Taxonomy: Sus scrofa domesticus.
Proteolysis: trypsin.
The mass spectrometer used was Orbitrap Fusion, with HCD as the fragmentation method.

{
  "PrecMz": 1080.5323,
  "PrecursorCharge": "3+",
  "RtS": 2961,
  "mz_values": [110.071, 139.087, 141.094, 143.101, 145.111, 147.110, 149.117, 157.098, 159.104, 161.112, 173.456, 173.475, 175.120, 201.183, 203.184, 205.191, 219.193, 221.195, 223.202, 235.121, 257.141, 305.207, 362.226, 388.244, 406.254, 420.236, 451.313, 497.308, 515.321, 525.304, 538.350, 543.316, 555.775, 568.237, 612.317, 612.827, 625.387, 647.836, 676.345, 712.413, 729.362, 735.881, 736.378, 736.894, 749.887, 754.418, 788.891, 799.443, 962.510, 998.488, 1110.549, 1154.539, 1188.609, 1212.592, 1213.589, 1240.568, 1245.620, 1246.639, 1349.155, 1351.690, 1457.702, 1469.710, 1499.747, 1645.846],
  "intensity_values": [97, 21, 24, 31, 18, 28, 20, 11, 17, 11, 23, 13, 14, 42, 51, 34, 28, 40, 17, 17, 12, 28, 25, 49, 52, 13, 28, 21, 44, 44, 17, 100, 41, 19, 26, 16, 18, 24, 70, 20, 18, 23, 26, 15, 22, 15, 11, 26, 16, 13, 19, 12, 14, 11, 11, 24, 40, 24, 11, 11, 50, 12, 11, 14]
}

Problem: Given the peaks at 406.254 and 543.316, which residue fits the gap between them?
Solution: Spacing 137.062 -> histidine (H), residue mass 137.059.

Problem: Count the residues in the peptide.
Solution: Its length is 26 residues.

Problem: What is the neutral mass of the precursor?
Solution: Neutral mass = 3 × (m/z − 1.00728) = 3238.575 Da.

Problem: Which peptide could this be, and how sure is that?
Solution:
1. [iTRAQ8plex]-THPGGPGSDLAGFFHPDGPEYSSSSK[iTRAQ8plex]: 99%

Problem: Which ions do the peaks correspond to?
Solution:
110.071  imm(H)
235.121  int HP
406.254  b1
451.313  y1
515.321  a2
525.304  b2-18
538.350  y2
543.316  b2
555.775  b9^2
612.317  b10^2
625.387  y3
647.836  b11^2
676.345  b12^2
712.413  y4
729.362  y11^2
749.887  b13^2
754.418  b5
788.891  y12-18^2
799.443  y5
962.510  y6
1110.549  b9
1188.609  y8
1245.620  y9
1349.155  y24^2
1351.690  b12
1457.702  y11
1645.846  b14

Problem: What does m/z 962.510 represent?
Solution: For m/z 962.510, the assignment is y6: the last 6 residues (YSSSSK), charge 1+.

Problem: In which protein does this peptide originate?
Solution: Fibrinogen alpha chain (A0A8D1JIP8), residues 606 to 631 (not unique: other genes encoding it, 12).

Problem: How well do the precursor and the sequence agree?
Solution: -0.9 ppm, based on a calculated m/z of 1080.5333.